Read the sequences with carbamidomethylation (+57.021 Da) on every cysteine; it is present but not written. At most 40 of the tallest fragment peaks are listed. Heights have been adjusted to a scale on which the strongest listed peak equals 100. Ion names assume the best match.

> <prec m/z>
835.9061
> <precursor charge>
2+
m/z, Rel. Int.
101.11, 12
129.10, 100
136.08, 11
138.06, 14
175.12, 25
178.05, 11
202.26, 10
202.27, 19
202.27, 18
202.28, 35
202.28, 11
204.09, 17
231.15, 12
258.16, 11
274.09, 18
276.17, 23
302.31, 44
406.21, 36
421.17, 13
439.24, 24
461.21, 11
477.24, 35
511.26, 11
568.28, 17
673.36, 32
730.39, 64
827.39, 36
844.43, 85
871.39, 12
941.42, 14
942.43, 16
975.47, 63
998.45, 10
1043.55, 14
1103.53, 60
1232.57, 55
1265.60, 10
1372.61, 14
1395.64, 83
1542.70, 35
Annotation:
ion	m/z
y1 +R	175.12
y4 +GSS	406.21
y5 +A	477.24
y7 +PV	673.36
y8 +G	730.39
y9 +N	844.43
y10 +M	975.47
y11 +Q	1103.53
y12 +E	1232.57
y13 +Y	1395.64
y14 +F	1542.70
b2 +KF	276.17
b3 +Y	439.24
b4 +E	568.28
b7 +QMN	941.42
b8 +G	998.45
b11 +PVA	1265.60
b2-H2O	258.16
a1	101.11
prec-NH3^2+	827.39
YEQ internal	421.17
imm(Y)	136.08
b7 13C	942.43
Plausible peptides:
- KFYEQMNGPVAGSSR (99%)
PTMs: none
Elemental formula: C72H111N21O23S
Calculated monoisotopic mass: 1669.7882 Da
Bond coverage: 11 of 14
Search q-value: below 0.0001
Precursor neutral mass: 1669.798 Da
Stretches of unproven order: P9-V10, G12-S14

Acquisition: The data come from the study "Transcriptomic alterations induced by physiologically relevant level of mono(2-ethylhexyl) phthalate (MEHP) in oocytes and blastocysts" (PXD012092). The sample comes from Bos taurus. Sample details: material: in vitro matured oocytes (pool of 200). Proteolysis: trypsin. The instrument was Q Exactive.